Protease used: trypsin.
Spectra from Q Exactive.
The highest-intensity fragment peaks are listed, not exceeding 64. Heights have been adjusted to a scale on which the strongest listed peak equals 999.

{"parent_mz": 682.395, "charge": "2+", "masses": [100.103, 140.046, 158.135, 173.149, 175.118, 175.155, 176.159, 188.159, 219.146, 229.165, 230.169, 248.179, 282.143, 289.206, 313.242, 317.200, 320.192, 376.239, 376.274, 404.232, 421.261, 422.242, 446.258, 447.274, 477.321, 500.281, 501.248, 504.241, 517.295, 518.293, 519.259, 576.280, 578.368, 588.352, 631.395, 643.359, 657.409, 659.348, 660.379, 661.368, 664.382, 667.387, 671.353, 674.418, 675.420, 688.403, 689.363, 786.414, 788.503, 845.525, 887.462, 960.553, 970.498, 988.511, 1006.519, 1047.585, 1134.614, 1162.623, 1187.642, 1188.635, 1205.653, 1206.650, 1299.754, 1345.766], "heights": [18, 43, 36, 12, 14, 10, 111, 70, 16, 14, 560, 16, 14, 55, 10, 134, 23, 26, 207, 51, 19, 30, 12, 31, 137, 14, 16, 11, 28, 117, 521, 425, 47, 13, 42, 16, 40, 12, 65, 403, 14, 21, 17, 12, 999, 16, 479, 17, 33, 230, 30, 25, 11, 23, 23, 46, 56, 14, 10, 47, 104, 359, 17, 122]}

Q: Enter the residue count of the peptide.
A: 9 residues.

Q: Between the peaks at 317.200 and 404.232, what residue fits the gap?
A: The gap comes to 87.032. The residue that fits is serine (S), residue mass 87.032.

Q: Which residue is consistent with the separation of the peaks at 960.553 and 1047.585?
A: The interval measures 87.032 and matches serine (S), residue mass 87.032.

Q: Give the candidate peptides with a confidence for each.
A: [TMT6plex]-SSDGIPTTK[TMT6plex] (firm, 99%)

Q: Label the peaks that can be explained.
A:
y1	376.274
y2	477.321
y3	578.368
y4	675.420
y5	788.503
y6	845.525
y7	960.553
y8	1047.585
b1	317.200
b2	404.232
b3	519.259
b4	576.280
b5	689.363
b6	786.414
b7	887.462
b8	988.511
y4-H2O	657.409
b3-H2O	501.248
b5-H2O	671.353
b8-H2O	970.498
a1	289.206
a2	376.239
a5	661.368
cleaved tag	230.169

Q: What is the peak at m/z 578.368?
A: m/z 578.368 is due to y3, that is, the last 3 residues (TTK), charge 1+.

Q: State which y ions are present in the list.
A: y1, y2, y3, y4, y5, y6, y7 and y8.

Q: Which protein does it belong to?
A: methylmalonate-semialdehyde dehydrogenase (CoA acylating) (NEMVEDRAFT_v1g177644, A7RGP1), residues 29 to 37.

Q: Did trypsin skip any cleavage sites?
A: No.